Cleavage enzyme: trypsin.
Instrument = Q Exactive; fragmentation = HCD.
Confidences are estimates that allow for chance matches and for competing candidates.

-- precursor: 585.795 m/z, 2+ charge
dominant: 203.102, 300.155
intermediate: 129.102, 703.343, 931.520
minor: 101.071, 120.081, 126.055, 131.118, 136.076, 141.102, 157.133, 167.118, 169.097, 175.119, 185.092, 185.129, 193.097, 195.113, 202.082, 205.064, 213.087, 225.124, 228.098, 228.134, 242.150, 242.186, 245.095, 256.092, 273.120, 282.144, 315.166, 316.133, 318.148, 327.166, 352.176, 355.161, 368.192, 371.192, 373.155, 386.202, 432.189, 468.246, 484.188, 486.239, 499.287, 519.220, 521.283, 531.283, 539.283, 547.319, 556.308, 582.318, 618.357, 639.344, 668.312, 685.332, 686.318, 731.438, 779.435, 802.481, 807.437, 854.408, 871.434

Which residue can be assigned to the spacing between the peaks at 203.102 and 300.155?
Between the peaks lies a gap of 97.053, matching proline (P), for which the residue mass is 97.053.

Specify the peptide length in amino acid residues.
Number of residues: 12.

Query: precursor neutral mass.
1169.575 Da, from (m/z − 1.00728) × 2.

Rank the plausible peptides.
#1 LASNLGM[Oxidation]PAPPS [99%]

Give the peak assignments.
141.102 int. PA-CO
157.133 a2
167.118 b2-H2O
169.097 int. PA
185.092 y2-H2O
185.129 b2
195.113 int. PP
202.082 int. SN
203.102 y2
205.064 int. GM[Oxidation]
228.134 int. NL
245.095 int. M[Oxidation]P
273.120 int. ASN
282.144 y3-H2O
300.155 y3
315.166 int. SNL
316.133 int. M[Oxidation]PA
318.148 int. LGM[Oxidation]
368.192 b4-H2O
371.192 y4
373.155 int. GM[Oxidation]PA
386.202 b4
432.189 int. NLGM[Oxidation]
468.246 y5
499.287 b5
539.283 b6-NH3
556.308 b6
639.344 b7-CH4SO
685.332 b7-H2O
686.318 b7-NH3
703.343 b7
807.437 b9-CH4SO
854.408 b9-NH3
871.434 b9

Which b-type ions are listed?
b2, b4, b5, b6, b7 and b9.

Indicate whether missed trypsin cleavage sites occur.
The peptide contains none.

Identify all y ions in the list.
y2, y3, y4 and y5.

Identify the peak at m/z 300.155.
The ion at m/z 300.155 is y3, corresponding to the last 3 residues (PPS), charge 1+.